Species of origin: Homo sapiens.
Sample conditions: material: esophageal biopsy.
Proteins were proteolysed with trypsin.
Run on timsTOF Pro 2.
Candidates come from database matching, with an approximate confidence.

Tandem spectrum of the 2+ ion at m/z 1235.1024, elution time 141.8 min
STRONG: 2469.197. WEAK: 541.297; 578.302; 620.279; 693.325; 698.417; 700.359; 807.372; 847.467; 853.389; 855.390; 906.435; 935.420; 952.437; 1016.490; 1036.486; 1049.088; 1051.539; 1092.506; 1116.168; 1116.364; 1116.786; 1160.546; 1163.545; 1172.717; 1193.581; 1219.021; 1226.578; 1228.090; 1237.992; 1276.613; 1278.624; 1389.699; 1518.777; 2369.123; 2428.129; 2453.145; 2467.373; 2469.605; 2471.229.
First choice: FSQQQSFVQILQEVNDFAGQR (prob. 0.90)
Molecular formula: C109H165N31O35; Theoretical neutral mass: 2468.2084 Da; Error: -7.4 ppm; Precursor neutral mass: 2468.190 Da
Fragment assignments: {"y5+": 578.30, "y6+": 693.33, "y7+": 807.37, "b7+": 853.39, "y8+": 906.44, "b8-NH3+": 935.42, "b8+": 952.44, "y10+": 1163.55, "b10+": 1193.58, "prec-NH3++": 1226.58, "y11+": 1276.61, "y12+": 1389.70, "prec+": 2469.20}